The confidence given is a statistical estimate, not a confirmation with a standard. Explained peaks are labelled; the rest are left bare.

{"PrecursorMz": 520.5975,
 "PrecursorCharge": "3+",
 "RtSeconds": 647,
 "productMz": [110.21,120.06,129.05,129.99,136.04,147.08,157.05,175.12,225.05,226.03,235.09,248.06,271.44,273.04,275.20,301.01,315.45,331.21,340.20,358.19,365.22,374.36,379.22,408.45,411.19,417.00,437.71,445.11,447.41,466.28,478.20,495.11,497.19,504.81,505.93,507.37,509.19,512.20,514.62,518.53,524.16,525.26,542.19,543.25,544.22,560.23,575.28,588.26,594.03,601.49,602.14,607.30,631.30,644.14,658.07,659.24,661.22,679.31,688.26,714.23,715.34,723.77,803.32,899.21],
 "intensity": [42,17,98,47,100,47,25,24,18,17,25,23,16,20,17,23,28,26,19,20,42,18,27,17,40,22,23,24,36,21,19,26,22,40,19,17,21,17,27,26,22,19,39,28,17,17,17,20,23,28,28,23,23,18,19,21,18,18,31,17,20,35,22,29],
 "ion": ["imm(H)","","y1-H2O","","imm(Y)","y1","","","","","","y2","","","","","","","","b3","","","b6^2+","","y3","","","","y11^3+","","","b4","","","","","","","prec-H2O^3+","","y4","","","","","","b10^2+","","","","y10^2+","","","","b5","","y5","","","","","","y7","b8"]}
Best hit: YGHHYVAAHIYTK
Conf.: 0.99
Chemical formula: C74H102N20O18
Share of listed intensity explained: 38%
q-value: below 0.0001
Taxon: Drosophila melanogaster
Measured neutral mass: 1558.771 Da
Order not fixed by the main ion series: Y1-G2

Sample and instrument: Species listed for the study: Drosophila melanogaster and Homo sapiens. The sample: strain: S2. Digestion enzyme: trypsin. Instrument for these spectra: Orbitrap Fusion. Fragment tolerance: 0.5 m/z.